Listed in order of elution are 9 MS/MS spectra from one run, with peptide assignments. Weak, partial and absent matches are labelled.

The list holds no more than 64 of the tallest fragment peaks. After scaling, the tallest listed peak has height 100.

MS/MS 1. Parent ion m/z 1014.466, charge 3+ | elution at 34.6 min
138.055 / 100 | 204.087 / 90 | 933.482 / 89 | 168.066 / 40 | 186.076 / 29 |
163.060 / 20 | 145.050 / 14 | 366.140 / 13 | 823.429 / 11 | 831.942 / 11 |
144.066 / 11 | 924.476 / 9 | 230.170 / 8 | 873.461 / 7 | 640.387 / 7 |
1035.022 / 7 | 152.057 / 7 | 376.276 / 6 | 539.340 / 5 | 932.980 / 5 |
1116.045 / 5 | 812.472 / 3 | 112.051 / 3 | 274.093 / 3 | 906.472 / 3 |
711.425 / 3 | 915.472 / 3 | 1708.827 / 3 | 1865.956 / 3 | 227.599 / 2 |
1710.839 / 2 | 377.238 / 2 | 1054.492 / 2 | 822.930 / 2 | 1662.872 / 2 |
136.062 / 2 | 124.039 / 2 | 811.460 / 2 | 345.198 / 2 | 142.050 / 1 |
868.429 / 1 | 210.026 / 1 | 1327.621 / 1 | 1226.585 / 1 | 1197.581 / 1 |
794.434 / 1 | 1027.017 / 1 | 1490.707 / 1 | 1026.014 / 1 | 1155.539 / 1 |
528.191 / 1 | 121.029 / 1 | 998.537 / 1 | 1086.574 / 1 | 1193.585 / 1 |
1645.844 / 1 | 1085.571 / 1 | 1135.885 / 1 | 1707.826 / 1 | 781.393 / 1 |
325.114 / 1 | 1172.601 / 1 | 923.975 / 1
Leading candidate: [TMT6plex]-FNSSGETATYK[TMT6plex], glycosylated (about 1379 Da of glycan, composition uncertain)
P(correct): 90%
Ions assigned:
376.276,y1
539.340,y2
640.387,y3
711.425,y4
812.472,y5
998.537,y7
1085.571,y8
1172.601,y9
377.238,b1
138.055,oxonium HexNAc fragment
144.066,oxonium HexNAc fragment
168.066,oxonium HexNAc-2H2O
186.076,oxonium HexNAc-H2O
204.087,oxonium HexNAc
366.140,oxonium HexHexNAc
528.191,oxonium Hex2HexNAc
831.942,Y0++
933.482,Y1++
1035.022,Y2++
1116.045,Y3++
1662.872,Y0
1865.956,Y1
230.170,tag ion
1086.574,y8 isotope

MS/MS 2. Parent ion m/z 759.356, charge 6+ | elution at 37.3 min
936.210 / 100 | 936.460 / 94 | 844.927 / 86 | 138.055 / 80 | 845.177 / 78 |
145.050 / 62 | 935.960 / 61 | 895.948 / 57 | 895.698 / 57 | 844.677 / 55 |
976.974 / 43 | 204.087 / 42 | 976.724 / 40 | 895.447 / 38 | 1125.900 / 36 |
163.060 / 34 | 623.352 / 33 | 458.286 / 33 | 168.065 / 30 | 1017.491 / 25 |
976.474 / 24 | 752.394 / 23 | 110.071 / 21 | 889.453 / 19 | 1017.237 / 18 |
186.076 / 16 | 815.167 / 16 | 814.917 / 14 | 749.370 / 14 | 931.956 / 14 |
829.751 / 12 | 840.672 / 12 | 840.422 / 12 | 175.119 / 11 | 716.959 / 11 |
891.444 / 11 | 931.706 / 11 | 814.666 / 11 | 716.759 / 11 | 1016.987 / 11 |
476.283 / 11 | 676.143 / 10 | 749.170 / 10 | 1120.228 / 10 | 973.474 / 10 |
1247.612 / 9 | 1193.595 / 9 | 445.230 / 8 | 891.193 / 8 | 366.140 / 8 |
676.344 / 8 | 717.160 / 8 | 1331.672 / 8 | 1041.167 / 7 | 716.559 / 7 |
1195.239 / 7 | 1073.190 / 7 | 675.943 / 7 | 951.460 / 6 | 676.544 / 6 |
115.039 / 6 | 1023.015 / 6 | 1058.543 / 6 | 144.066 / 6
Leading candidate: [TMT6plex]-LDC[Carbamidomethyl]RHEN[Glycan:HexNAc2Hex6]NTK[TMT6plex]DNSIQHEFSLTR
P(correct): 90%
Matched intensity: 81% | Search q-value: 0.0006
Ions assigned:
175.119,y1
476.283,y4
623.352,y5
752.394,y6
889.453,y7
445.230,y7++
1331.672,y11
458.286,b2
1058.543,y16-NH3++
138.055,oxonium HexNAc fragment
144.066,oxonium HexNAc fragment
168.065,oxonium HexNAc-2H2O
186.076,oxonium HexNAc-H2O
204.087,oxonium HexNAc
366.140,oxonium HexHexNAc
675.943,Y1^5
716.559,Y2^5
844.677,Y1++++
895.447,Y2++++
935.960,Y3++++
976.474,Y4++++
1016.987,Y5++++
1125.900,Y1+++
1193.595,Y2+++
1247.612,Y3+++
110.071,imm H
676.143,Y1^5 isotope
676.344,Y1^5 2nd isotope
676.544,Y1^5 3rd isotope
716.759,Y2^5 isotope
716.959,Y2^5 2nd isotope
717.160,Y2^5 3rd isotope
844.927,Y1++++ isotope
845.177,Y1++++ 2nd isotope
895.698,Y2++++ isotope
895.948,Y2++++ 2nd isotope
936.210,Y3++++ isotope
936.460,Y3++++ 2nd isotope
976.724,Y4++++ isotope
976.974,Y4++++ 2nd isotope
1017.237,Y5++++ isotope
1017.491,Y5++++ 2nd isotope

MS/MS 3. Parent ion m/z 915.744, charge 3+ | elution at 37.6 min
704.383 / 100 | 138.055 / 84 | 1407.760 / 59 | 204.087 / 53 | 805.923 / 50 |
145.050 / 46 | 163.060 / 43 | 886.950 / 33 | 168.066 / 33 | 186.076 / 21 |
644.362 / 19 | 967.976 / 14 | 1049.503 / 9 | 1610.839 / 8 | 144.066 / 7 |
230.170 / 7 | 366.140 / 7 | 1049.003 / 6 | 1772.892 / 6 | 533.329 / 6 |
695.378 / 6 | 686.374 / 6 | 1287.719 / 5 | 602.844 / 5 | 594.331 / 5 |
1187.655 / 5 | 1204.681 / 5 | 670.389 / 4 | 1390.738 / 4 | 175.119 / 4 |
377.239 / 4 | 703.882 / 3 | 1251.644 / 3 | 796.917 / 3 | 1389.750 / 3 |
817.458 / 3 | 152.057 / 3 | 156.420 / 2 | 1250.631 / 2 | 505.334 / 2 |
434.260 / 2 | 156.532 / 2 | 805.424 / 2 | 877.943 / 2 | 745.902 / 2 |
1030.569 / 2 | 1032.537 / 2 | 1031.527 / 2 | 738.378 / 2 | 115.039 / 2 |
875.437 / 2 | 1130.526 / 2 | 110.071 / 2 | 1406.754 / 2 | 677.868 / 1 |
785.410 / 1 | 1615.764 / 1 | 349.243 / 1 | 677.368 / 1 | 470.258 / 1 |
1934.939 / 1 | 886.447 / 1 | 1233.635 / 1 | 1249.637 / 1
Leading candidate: [TMT6plex]-FGVHFVN[Glycan:HexNAc2Hex7]R
P(correct): 90%
Matched intensity: 74% | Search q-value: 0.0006
Ions assigned:
175.119,y1
377.239,b1
434.260,b2
533.329,b3
670.389,b4
817.458,b5
1030.569,b7
349.243,a1
505.334,a3
138.055,oxonium HexNAc fragment
144.066,oxonium HexNAc fragment
168.066,oxonium HexNAc-2H2O
186.076,oxonium HexNAc-H2O
204.087,oxonium HexNAc
366.140,oxonium HexHexNAc
602.844,Y0++
704.383,Y1++
805.923,Y2++
886.950,Y3++
967.976,Y4++
1049.003,Y5++
1204.681,Y0
1407.760,Y1
1610.839,Y2
1772.892,Y3
1934.939,Y4
110.071,imm H
230.170,tag ion
1049.503,Y5++ isotope

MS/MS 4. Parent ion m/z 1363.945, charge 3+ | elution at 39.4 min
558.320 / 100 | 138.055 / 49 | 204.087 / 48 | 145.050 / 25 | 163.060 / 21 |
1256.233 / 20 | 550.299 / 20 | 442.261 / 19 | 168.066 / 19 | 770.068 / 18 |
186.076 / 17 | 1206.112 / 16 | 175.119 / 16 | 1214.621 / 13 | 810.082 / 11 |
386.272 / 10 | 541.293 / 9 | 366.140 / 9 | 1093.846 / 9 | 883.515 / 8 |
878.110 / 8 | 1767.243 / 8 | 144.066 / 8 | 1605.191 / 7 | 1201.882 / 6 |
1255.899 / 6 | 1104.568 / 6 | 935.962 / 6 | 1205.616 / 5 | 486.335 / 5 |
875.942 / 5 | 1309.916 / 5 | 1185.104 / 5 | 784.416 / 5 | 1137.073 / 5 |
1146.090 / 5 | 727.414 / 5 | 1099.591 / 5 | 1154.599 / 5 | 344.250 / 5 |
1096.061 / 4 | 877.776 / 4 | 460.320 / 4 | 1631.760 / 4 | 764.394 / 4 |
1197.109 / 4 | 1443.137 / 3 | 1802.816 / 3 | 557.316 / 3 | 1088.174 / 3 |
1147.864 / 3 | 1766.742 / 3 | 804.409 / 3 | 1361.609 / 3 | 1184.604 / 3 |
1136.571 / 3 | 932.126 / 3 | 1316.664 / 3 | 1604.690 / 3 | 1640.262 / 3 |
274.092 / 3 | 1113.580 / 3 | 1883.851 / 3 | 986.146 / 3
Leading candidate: [TMT6plex]-RGDPELNDTDRIYYLR carrying about 1865 Da of N-glycan of unsettled composition
P(correct): 90%
Ions assigned:
175.119,y1
727.414,y5
883.515,y6
442.261,y6++
1099.591,y8
550.299,y8++
1214.621,y9
386.272,b1
558.320,b3
784.416,b5
541.293,b3-NH3
138.055,oxonium HexNAc fragment
144.066,oxonium HexNAc fragment
168.066,oxonium HexNAc-2H2O
186.076,oxonium HexNAc-H2O
204.087,oxonium HexNAc
366.140,oxonium HexHexNAc
810.082,Y1+++
877.776,Y2+++
878.110,Y2+++ isotope

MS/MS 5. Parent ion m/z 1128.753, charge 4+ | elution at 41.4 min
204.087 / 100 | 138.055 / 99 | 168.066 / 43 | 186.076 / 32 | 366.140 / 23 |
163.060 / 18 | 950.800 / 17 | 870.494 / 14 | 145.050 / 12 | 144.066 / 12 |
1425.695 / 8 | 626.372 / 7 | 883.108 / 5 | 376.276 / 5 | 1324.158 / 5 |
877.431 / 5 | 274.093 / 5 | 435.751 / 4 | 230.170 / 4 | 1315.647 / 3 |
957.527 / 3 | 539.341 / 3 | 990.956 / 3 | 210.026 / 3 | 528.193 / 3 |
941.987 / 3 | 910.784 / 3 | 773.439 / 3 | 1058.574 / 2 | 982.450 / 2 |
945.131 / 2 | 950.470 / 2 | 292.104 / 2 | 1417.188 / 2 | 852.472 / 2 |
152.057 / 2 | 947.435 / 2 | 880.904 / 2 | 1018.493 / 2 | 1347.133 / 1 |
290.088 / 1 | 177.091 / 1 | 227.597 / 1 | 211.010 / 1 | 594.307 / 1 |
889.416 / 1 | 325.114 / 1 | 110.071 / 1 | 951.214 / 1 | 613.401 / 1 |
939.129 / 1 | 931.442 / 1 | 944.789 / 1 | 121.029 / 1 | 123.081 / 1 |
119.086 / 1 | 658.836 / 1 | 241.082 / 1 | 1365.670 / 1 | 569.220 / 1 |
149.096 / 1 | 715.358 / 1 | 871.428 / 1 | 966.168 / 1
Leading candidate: [TMT6plex]-LRNPC[Carbamidomethyl]TSEQNC[Carbamidomethyl]TSPFSYK[TMT6plex] with an N-glycan of about 1865 Da, composition not settled
P(correct): 90%
Ions assigned:
376.276,y1
539.341,y2
626.372,y3
773.439,y4
957.527,y6
613.401,b3
870.494,b5
435.751,b5++
1058.574,b7
594.307,b8++
715.358,b10++
889.416,b13++
852.472,b5-H2O
880.904,b13-NH3++
138.055,oxonium HexNAc fragment
144.066,oxonium HexNAc fragment
168.066,oxonium HexNAc-2H2O
186.076,oxonium HexNAc-H2O
204.087,oxonium HexNAc
366.140,oxonium HexHexNAc
528.193,oxonium Hex2HexNAc
883.108,Y0+++
950.800,Y1+++
1018.493,Y2+++
1324.158,Y0++
1425.695,Y1++
230.170,tag ion

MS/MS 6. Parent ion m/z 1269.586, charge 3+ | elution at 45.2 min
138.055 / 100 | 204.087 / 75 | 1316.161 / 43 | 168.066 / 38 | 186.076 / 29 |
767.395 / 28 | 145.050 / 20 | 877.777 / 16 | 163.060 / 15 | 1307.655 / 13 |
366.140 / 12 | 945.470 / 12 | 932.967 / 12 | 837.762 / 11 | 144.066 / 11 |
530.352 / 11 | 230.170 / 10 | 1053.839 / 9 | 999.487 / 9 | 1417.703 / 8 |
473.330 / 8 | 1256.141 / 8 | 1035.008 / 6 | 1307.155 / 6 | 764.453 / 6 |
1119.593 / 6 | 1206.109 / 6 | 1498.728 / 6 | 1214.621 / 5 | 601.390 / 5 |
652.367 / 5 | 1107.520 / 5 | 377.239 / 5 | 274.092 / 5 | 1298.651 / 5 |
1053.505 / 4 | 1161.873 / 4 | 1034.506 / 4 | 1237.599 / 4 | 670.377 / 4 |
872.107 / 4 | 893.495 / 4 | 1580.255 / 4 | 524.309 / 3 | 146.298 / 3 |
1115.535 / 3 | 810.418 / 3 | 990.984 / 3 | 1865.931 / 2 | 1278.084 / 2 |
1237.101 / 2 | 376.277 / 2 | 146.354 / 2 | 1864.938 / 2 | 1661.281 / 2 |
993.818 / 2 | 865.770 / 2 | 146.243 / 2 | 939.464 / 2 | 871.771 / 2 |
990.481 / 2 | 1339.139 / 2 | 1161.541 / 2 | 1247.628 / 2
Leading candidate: not identified

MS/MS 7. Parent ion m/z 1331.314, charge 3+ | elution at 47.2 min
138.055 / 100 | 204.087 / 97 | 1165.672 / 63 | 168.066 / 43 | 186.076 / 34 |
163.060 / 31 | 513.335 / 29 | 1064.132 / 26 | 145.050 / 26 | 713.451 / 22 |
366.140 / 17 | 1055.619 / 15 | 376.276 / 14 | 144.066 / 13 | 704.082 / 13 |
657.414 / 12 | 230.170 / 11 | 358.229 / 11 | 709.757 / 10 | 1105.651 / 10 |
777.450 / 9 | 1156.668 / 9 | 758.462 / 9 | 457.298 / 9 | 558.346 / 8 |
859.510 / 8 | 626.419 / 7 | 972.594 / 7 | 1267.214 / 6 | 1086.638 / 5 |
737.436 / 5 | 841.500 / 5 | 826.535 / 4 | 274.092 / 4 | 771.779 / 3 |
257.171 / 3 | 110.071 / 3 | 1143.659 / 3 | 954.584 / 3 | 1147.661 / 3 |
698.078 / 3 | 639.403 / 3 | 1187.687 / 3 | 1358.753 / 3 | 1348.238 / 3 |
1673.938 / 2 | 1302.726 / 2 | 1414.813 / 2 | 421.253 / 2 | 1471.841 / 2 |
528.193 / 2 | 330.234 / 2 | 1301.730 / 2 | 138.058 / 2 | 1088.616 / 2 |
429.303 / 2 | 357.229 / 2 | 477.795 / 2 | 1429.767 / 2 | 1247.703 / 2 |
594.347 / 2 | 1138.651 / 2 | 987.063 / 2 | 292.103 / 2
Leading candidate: [TMT6plex]-QVTVTTLNTNISIHK[TMT6plex] carrying about 1865 Da of N-glycan of unsettled composition
P(correct): 90%
Ions assigned:
376.276,y1
513.335,y2
257.171,y2++
626.419,y3
713.451,y4
357.229,y4++
826.535,y5
358.229,b1
457.298,b2
558.346,b3
657.414,b4
758.462,b5
859.510,b6
972.594,b7
1086.638,b8
1187.687,b9
1301.730,b10
1414.813,b11
1138.651,y8-NH3
639.403,b4-H2O
841.500,b6-H2O
954.584,b7-H2O
330.234,a1
429.303,a2
138.055,oxonium HexNAc fragment
144.066,oxonium HexNAc fragment
168.066,oxonium HexNAc-2H2O
186.076,oxonium HexNAc-H2O
204.087,oxonium HexNAc
366.140,oxonium HexHexNAc
528.193,oxonium Hex2HexNAc
709.757,Y0+++
777.450,Y1+++
1064.132,Y0++
1165.672,Y1++
1267.214,Y2++
1348.238,Y3++
110.071,imm H
230.170,tag ion
1302.726,b10 isotope

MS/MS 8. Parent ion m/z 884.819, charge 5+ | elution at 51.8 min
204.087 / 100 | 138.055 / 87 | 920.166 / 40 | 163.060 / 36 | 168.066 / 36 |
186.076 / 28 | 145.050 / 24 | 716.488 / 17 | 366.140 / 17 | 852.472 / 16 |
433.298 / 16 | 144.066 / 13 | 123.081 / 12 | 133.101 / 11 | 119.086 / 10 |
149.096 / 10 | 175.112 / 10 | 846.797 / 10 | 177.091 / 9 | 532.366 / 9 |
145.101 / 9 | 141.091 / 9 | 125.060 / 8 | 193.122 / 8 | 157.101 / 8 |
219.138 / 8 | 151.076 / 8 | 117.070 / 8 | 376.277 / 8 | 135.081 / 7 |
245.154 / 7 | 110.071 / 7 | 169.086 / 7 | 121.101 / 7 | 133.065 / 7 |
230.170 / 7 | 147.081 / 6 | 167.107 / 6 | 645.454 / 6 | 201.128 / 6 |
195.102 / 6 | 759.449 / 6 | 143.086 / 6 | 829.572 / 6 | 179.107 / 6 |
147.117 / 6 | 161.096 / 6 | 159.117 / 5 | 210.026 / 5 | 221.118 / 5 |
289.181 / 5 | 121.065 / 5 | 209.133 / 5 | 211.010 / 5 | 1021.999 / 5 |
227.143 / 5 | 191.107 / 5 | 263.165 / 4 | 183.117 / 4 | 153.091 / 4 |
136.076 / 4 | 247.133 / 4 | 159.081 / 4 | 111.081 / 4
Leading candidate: [TMT6plex]-TTLVDNNTWNNSHIALVGK[TMT6plex] with an N-glycan of about 1865 Da, composition not settled
P(correct): 90%
Ions assigned:
376.277,y1
433.298,y2
532.366,y3
645.454,y4
716.488,y5
829.572,y6
759.449,b5
138.055,oxonium HexNAc fragment
144.066,oxonium HexNAc fragment
168.066,oxonium HexNAc-2H2O
186.076,oxonium HexNAc-H2O
204.087,oxonium HexNAc
366.140,oxonium HexHexNAc
852.472,Y0+++
920.166,Y1+++
110.071,imm H
230.170,tag ion

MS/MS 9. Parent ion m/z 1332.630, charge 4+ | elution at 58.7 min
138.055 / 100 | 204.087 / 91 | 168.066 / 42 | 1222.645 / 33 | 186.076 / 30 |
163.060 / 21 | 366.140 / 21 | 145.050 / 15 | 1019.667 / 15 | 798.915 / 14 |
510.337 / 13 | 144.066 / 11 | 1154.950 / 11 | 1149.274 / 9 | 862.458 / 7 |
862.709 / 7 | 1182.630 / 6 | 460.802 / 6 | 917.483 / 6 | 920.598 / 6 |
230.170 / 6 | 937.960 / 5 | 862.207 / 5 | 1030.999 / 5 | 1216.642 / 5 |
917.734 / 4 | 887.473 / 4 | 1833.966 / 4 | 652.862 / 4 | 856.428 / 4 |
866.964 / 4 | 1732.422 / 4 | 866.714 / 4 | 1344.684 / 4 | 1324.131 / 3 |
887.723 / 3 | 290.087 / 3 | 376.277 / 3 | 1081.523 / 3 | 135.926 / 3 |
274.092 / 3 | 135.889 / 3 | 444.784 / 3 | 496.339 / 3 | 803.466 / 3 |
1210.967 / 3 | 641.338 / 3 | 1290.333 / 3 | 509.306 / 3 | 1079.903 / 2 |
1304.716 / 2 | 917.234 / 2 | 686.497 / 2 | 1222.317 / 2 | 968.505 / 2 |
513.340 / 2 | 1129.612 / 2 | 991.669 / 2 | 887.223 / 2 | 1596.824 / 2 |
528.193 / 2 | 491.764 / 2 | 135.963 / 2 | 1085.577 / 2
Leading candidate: [TMT6plex]-VK[TMT6plex]AYVPN[Glycan:HexNAc2Hex9]ATWYDYETGEELGWRK[TMT6plex]
P(correct): 90%
Matched intensity: 76% | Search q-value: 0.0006
Ions assigned:
376.277,y1
444.784,y5++
509.306,y6++
1304.716,y9
652.862,y9++
1596.824,y11
798.915,y11++
856.428,y12++
937.960,y13++
1030.999,y14++
1081.523,y15++
686.497,b2
920.598,b4
460.802,b4++
1019.667,b5
510.337,b5++
1344.684,b19++
1129.612,y7-NH3
991.669,a5
138.055,oxonium HexNAc fragment
144.066,oxonium HexNAc fragment
168.066,oxonium HexNAc-2H2O
186.076,oxonium HexNAc-H2O
204.087,oxonium HexNAc
366.140,oxonium HexHexNAc
528.193,oxonium Hex2HexNAc
917.234,Y1++++
1154.950,Y0+++
1222.645,Y1+++
1290.333,Y2+++
230.170,tag ion
917.483,Y1++++ isotope
917.734,Y1++++ 2nd isotope

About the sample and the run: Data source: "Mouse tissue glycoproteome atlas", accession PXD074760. The analysed material came from Mus musculus. Sample conditions: strain: C57BL/6N; material: small intestine; extract: glycopeptide enriched (ZIC-HILIC); sex: 5 male and 5 female mice plus pooled reference in one TMT set. Peptides were produced with trypsin as the protease. Acquired on Orbitrap Exploris 240 with HCD.